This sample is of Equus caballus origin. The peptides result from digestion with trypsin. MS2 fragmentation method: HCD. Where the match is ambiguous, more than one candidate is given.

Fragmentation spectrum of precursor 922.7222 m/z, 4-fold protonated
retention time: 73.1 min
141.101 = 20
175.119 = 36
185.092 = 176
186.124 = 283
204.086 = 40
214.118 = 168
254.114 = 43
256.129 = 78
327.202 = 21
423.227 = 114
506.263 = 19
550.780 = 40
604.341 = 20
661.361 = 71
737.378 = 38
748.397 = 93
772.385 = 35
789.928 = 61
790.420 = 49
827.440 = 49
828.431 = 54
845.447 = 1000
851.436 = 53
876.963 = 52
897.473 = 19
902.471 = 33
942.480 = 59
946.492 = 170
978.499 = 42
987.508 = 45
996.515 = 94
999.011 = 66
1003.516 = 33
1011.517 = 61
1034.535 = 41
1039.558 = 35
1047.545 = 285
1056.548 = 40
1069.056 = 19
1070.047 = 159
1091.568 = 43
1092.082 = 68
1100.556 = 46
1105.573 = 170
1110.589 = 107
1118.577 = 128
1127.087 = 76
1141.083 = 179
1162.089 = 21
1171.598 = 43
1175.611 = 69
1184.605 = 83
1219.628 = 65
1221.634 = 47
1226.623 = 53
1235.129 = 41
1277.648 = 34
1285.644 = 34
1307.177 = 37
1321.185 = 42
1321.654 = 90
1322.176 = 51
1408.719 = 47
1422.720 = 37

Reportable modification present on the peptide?
No, there is none to report.

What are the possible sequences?
NVLSDSRPAVAPGSARPGASTFAASTTATTPSGSLTGAR
Certainty: 0.99

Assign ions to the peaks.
{"175.119": "y1", "185.092": "int. PS", "186.124": "a2", "214.118": "b2", "327.202": "b3", "423.227": "y9++", "550.780": "y12-H2O++", "604.341": "y6", "661.361": "y7", "737.378": "b23+++", "748.397": "y8", "772.385": "b7", "789.928": "b16++", "827.440": "y9-H2O", "828.431": "y9-NH3", "845.447": "y9", "851.436": "b8-H2O", "902.471": "b19++", "946.492": "y10", "978.499": "y21++", "987.508": "b21-H2O++", "996.515": "b21++", "1039.558": "b10", "1047.545": "y11", "1070.047": "b22++", "1100.556": "y12-H2O", "1105.573": "b23++", "1110.589": "b11", "1118.577": "y12", "1141.083": "b24++", "1175.611": "b25-H2O++", "1184.605": "b25++", "1219.628": "y13", "1226.623": "b26-NH3++", "1235.129": "b26++", "1285.644": "b27++", "1321.185": "b28++", "1422.720": "b15"}

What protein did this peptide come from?
Coronin (CORO1B, F7CVF5), residues 389 to 427.

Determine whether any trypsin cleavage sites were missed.
Zero.

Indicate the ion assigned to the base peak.
The m/z 845.447 peak is y9, meaning the last 9 residues (PSGSLTGAR), charge 1+.

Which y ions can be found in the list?
y1, y6, y7, y8, y9, y10, y11, y12, y13 and y21.